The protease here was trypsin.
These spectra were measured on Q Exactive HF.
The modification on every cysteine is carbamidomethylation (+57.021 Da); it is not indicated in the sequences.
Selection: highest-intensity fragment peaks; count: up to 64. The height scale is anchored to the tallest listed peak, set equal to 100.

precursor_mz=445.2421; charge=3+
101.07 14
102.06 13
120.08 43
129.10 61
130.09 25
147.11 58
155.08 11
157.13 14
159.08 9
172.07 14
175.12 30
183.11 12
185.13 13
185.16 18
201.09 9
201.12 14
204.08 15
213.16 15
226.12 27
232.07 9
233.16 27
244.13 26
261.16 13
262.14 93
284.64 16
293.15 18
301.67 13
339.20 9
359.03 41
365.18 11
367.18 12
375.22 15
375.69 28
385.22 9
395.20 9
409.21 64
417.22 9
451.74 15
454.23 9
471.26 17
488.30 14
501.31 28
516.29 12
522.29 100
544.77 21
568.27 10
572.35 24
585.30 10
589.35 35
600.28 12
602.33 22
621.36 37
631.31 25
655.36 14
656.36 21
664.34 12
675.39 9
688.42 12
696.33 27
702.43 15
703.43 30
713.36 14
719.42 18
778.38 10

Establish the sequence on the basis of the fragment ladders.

The precursor sits at m/z 445.2421 with charge 3+, so the neutral mass is 1332.704 Da.

y ladder (C-terminus first), start = water + proton (19.018):
y1 147.11: +128.09 = K
y2 262.14: +115.03 = D
y3 409.21: +147.07 = F
y4 522.29: +113.08 = L/I
y5 621.36: +99.07 = V
The last y ion falls 712.35 short of MH+, which corresponds to unidentified residues

From a start of one proton (1.007), the b ions read from the N-terminal end:
b2 244.13: +243.12 = perhaps D + K, or R + S (order unknown)
b4 471.26: +227.13 = perhaps A + R, or L/I + N, or Q + V (order unknown)
b5 585.30: +114.04 = N
b6 713.36: +128.06 = Q

Reading, N- to C-terminus: {243.12}{227.13}NQVLFDK (unresolved stretches are given as masses). Read L as L or I.

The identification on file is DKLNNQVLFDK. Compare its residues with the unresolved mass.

- DK: calculated 243.122, observed 243.12
- LN: calculated 227.127, observed 227.13
The whole peptide comes to 1332.704 Da, against 1332.704 measured.

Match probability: 99%
Fragment assignments:
522.29: y4
262.14: y2
409.21: y3
129.10: y1-H2O
147.11: y1
120.08: immonium F
621.36: y5
226.12: b2-H2O
696.33: b6-NH3
244.13: b2
130.09: y1-NH3
185.16: int. VL-CO
293.15: b5++
471.26: b4
284.64: b5-NH3++
213.16: int. VL
713.36: b6
101.07: immonium Q
568.27: b5-NH3
585.30: b5
454.23: b4-NH3
339.20: b3-H2O
Apparently also in the isolation window: LFDVGGQR [z=2] - y1 175.12, b2 261.16, y4 417.22, y5 516.29, y6 631.31, y7 778.38